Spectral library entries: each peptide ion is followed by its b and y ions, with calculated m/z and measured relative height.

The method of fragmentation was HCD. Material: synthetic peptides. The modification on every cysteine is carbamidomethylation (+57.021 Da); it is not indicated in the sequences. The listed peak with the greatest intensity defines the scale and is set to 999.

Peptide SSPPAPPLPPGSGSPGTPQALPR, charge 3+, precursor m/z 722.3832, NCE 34
- 175.119,999 [y1+]
- 272.172,118 [y2+]
- 456.293,129 [y4+]
- 612.820,478 [y13++]
- 681.404,327 [y6+]
- 709.873,613 [y15++]
- 839.473,182 [y8+]
- 863.468,149 [y18++]
- 936.526,311 [y9+]
- 1321.686,148 [y14+]

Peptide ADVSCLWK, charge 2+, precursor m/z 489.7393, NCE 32
- 147.113,655 [y1+]
- 187.071,554 [b2+]
- 286.140,83 [b3+]
- 303.657,12 [y4++]
- 333.192,457 [y2+]
- 347.173,37 [y5++]
- 373.172,81 [b4+]
- 396.707,50 [y6++]
- 446.276,207 [y3+]
- 454.221,65 [y7++]
- 606.307,273 [y4+]
- 646.286,14 [b6+]
- 693.339,999 [y5+]
- 792.407,611 [y6+]
- 907.434,307 [y7+]

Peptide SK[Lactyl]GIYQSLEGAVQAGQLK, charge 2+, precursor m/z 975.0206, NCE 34
- 147.113,107 [y1+]
- 260.197,74 [y2+]
- 288.155,465 [b2+]
- 345.177,999 [b3+]
- 388.255,34 [y3+]
- 445.277,221 [y4+]
- 458.261,150 [b4+]
- 516.314,197 [y5+]
- 621.324,46 [b5+]
- 644.373,174 [y6+]
- 743.441,123 [y7+]
- 814.478,56 [y8+]
- 871.500,253 [y9+]
- 1000.542,149 [y10+]
- 1113.626,84 [y11+]
- 1200.658,174 [y12+]
- 1328.717,89 [y13+]
- 1491.780,120 [y14+]

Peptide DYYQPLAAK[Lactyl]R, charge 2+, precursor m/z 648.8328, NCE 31
- 175.119,173 [y1+]
- 279.098,335 [b2+]
- 315.700,9 [y5++]
- 364.227,48 [y6++]
- 375.235,40 [y2+]
- 442.161,88 [b3+]
- 446.272,64 [y3+]
- 517.309,80 [y4+]
- 570.219,11 [b4+]
- 630.393,67 [y5+]
- 727.446,999 [y6+]
- 855.505,140 [y7+]
- 1018.568,47 [y8+]
- 1122.547,1 [b9+]

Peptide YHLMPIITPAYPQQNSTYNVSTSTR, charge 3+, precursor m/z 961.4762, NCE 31
- 175.119,579 [y1+]
- 182.103,46 [y3++]
- 276.167,162 [y2+]
- 301.130,897 [b2+]
- 363.199,169 [y3+]
- 414.214,692 [b3+]
- 464.246,225 [y4+]
- 485.265,128 [b8++]
- 545.254,731 [b4+]
- 551.278,690 [y5+]
- 558.270,139 [y10++]
- 569.310,392 [b10++]
- 642.307,210 [b5+]
- 650.347,166 [y6+]
- 699.368,22 [b12++]
- 743.350,7 [y13++]
- 755.391,306 [b6+]
- 763.397,40 [b13++]
- 764.390,259 [y7+]
- 791.876,999 [y14++]
- 868.475,343 [b7+]
- 873.408,270 [y15++]
- 884.448,78 [b15++]
- 927.453,330 [y8+]
- 957.453,112 [y17++]
- 969.523,577 [b8+]
- 1028.501,328 [y9+]
- 1064.519,42 [y19++]
- 1115.533,324 [y10+]
- 1137.613,414 [b10+]
- 1169.587,49 [y21++]
- 1229.576,541 [y11+]
- 1291.650,15 [y23++]
- 1300.676,444 [b11+]
- 1357.634,348 [y12+]
- 1397.729,77 [b12+]
- 1485.693,51 [y13+]
- 1525.787,8 [b13+]
- 1582.746,382 [y14+]

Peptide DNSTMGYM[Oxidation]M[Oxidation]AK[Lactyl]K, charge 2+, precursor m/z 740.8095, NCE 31
- 147.113,818 [y1+]
- 230.077,999 [b2+]
- 317.109,93 [b3+]
- 347.229,195 [y2+]
- 418.157,92 [b4+]
- 418.266,473 [y3+]
- 466.714,17 [y7++]
- 532.235,176 [y8++]
- 565.301,150 [y4+]
- 712.337,280 [y5+]
- 875.400,141 [y6+]
- 932.422,839 [y7+]
- 1063.462,275 [y8+]
- 1164.510,79 [y9+]
- 1251.542,95 [y10+]

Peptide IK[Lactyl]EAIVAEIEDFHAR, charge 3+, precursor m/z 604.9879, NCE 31
- 175.119,506 [y1+]
- 192.111,32 [y3++]
- 222.129,61 [b3++]
- 246.156,387 [y2+]
- 265.645,68 [y4++]
- 314.207,657 [b2+]
- 323.159,105 [y5++]
- 363.723,93 [b6++]
- 383.215,350 [y3+]
- 387.680,102 [y6++]
- 399.242,159 [b7++]
- 443.250,251 [b3+]
- 444.222,148 [y7++]
- 508.743,83 [y8++]
- 514.287,758 [b4+]
- 530.283,516 [y4+]
- 544.262,211 [y9++]
- 593.796,78 [y10++]
- 627.371,428 [b5+]
- 645.310,754 [y5+]
- 726.440,232 [b6+]
- 774.353,999 [y6+]
- 797.477,171 [b7+]
- 850.436,22 [y14++]
- 887.437,460 [y7+]
- 926.519,102 [b8+]
- 1016.480,467 [y8+]
- 1087.517,923 [y9+]
- 1186.585,174 [y10+]
- 1299.669,54 [y11+]
- 1370.706,82 [y12+]
- 1499.749,26 [y13+]